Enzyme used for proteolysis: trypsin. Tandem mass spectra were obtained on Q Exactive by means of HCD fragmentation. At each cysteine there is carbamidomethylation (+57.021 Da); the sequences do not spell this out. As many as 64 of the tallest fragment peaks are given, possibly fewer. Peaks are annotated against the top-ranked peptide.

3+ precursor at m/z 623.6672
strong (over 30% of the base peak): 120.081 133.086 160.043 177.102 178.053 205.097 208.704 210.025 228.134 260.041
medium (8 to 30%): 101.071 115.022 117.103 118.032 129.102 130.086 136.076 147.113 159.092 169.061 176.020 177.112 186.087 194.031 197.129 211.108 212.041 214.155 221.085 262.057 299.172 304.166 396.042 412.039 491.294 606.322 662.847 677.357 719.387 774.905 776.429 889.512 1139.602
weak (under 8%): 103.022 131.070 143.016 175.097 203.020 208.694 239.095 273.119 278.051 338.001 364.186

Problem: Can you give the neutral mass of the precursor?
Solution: The neutral mass is 1867.980 Da, from (m/z − 1.00728) × 3.

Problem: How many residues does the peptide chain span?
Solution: Peptide length = 17 residues.

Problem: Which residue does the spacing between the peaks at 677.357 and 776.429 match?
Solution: Gap of 99.072 observed, consistent with residue mass 99.068 for valine (V).

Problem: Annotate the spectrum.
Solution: 177.10: a2, 120.08: immonium F, 205.10: b2, 136.08: immonium Y, 677.36: y6, 662.85: y12++, 776.43: y7, 889.51: y8, 129.10: y1-H2O, 101.07: immonium Q, 299.17: int(QIG), 304.17: b3, 606.32: y5, 774.91: y14-NH3++, 491.29: y4, 147.11: y1, 719.39: y13++, 159.09: y3-H2O++, 130.09: y1-NH3, 1139.60: y10, 364.19: int(SYL), 273.12: int(GQS)

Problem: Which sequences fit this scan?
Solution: {"GFVQIGQSYLVADRSTK": "99%"}

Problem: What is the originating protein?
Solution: SUEL-type lectin domain-containing protein (A0A1I8JL43), residues 2584 to 2600 (shared; other genes: 4).

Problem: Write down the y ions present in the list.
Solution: y1, y4, y5, y6, y7, y8, y10, y12 and y13.

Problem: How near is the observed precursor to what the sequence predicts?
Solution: The error is +0.3 ppm relative to the theoretical m/z of 623.6670.